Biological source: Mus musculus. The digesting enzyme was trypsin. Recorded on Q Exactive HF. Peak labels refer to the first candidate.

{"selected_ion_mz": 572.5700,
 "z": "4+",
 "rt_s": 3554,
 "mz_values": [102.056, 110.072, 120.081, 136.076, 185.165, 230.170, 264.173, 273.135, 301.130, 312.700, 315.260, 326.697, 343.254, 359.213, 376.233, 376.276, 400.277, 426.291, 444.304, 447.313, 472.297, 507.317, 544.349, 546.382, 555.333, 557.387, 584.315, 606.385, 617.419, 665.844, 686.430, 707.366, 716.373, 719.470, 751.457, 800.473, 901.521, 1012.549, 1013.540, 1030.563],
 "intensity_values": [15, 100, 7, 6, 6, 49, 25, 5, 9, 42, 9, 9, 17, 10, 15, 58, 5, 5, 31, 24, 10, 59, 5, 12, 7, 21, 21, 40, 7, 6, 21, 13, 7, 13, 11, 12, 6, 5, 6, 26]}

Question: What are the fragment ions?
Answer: 376.276 is y1 | 507.317 is y2 | 606.385 is y3 | 719.470 is y4 | 343.254 is b1 | 444.304 is b2 | 557.387 is b3 | 686.430 is b4 | 800.473 is b5 | 901.521 is b6 | 1030.563 is b7 | 584.315 is b8(2+) | 665.844 is b9(2+) | 716.373 is b10(2+) | 426.291 is b2-H2O | 1012.549 is b7-H2O | 1013.540 is b7-NH3 | 707.366 is b10-H2O(2+) | 315.260 is a1 | 273.135 is internal HY-CO | 301.130 is internal HY | 102.056 is imm(E) | 110.072 is imm(H) | 136.076 is imm(Y) | 230.170 is cleaved tag

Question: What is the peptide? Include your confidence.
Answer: (tmt)-ITIENTEHYTHLVMK(tmt) [very strong, 99%]

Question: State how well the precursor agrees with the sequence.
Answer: That is an error of +2.7 ppm, since the calculated m/z is 572.5685.